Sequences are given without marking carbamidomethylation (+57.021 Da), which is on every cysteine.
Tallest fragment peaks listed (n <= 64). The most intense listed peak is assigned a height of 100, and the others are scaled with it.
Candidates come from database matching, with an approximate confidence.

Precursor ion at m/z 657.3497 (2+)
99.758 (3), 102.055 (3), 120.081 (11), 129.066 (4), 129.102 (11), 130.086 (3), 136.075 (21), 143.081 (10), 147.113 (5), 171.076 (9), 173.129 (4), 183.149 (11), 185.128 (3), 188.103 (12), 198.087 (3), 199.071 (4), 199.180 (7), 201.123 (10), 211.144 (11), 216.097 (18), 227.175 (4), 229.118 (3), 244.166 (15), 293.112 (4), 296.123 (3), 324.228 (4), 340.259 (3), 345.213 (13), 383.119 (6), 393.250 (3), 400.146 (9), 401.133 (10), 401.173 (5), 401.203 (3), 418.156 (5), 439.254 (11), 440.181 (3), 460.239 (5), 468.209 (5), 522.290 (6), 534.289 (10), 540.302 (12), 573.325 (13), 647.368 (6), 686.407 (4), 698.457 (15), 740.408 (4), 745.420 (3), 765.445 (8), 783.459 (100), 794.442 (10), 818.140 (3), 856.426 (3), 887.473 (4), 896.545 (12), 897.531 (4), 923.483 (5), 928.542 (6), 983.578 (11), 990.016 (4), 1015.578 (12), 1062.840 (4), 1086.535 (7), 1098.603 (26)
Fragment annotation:
129.102  y1-H2O
130.086  y1-NH3
147.113  y1
173.129  int(SL-CO)
183.149  int(LP-CO)
188.103  a2
198.087  b2-H2O
199.071  b2-NH3
199.180  int(LL-CO)
201.123  int(SL)
211.144  int(LP)
216.097  b2
227.175  int(LL)
229.118  int(LD)
244.166  y2
324.228  int(LPL)
345.213  y3
400.146  b4-H2O
401.133  b4-NH3
418.156  b4
439.254  int(PLLD)
460.239  y4
540.302  int(PLLDT)
573.325  y5
686.407  y6
765.445  y7-H2O
783.459  y7
896.545  y8
983.578  y9
1098.603  y10
Likeliest peptide: NTDSLPLLDTPK
Match probability: 99%
Lower-ranked matches: none
Mods: none
Chemical formula: C57H96N14O21
Precursor error: -2.0 ppm
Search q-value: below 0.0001
Taxon: Schistosoma mansoni
Stretches of unproven order: N1-T2

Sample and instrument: The sample was sourced from Schistosoma mansoni. The sample: material: esophageal fragment of adult worm; time: adult, 45 days after mouse infection. Cleavage enzyme: trypsin. Analysis was carried out on Q Exactive HF.